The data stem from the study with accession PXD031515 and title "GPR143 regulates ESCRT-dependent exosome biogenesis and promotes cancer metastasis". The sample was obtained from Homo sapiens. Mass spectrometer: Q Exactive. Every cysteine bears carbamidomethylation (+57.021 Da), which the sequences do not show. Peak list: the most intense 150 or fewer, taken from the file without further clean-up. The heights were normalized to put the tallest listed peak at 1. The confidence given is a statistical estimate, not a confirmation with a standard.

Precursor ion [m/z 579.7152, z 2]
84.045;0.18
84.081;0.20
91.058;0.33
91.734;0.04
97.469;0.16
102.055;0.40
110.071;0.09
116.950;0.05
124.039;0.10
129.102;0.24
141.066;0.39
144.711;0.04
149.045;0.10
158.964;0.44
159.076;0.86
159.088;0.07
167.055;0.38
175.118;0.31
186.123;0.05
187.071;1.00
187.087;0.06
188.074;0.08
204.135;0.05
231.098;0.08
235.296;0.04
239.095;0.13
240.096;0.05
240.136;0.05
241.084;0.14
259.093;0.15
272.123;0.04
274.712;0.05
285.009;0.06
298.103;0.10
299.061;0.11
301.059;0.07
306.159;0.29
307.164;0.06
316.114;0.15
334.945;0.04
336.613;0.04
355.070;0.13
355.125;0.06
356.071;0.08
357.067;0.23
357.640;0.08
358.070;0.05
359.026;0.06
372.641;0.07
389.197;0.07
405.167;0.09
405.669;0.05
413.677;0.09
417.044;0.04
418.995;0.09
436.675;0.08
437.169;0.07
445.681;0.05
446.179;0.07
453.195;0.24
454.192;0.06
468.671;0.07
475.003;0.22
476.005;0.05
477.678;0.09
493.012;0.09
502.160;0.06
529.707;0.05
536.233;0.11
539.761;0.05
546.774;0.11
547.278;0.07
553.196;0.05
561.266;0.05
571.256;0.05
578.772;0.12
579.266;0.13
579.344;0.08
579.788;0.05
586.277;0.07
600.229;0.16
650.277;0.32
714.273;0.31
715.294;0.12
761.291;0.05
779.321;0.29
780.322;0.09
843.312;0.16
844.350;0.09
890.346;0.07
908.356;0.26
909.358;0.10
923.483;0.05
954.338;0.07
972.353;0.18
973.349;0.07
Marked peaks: 175.118 -> y1, 306.159 -> y2, 453.195 -> y3, 600.229 -> y4, 714.273 -> y5, 357.640 -> y5^2, 843.312 -> y6, 972.353 -> y7, 187.071 -> b2, 316.114 -> b3, 389.197 -> y3-CH4SO, 536.233 -> y4-CH4SO, 650.277 -> y5-CH4SO, 779.321 -> y6-CH4SO, 908.356 -> y7-CH4SO, 477.678 -> y7-H2O^2, 298.103 -> b3-H2O, 159.076 -> a2, 84.045 -> E-H2O immonium, 102.055 -> E immonium, 188.074 -> b2 13C, 307.164 -> y2 13C, 454.192 -> y3 13C, 780.322 -> y6-CH4SO 13C, 909.358 -> y7-CH4SO 13C, 973.349 -> y7 13C
Top candidate: GEEENM(ox)M(ox)MR
ID confidence: likely, 80%
Competing matches: GEEENM(ox)MM(ox)R (unlikely, 15%)
Protein: Probable ATP-dependent RNA helicase DDX20 (DDX20, Q9UHI6) | Protein positions: 416-424 | Measured neutral mass: 1157.416 Da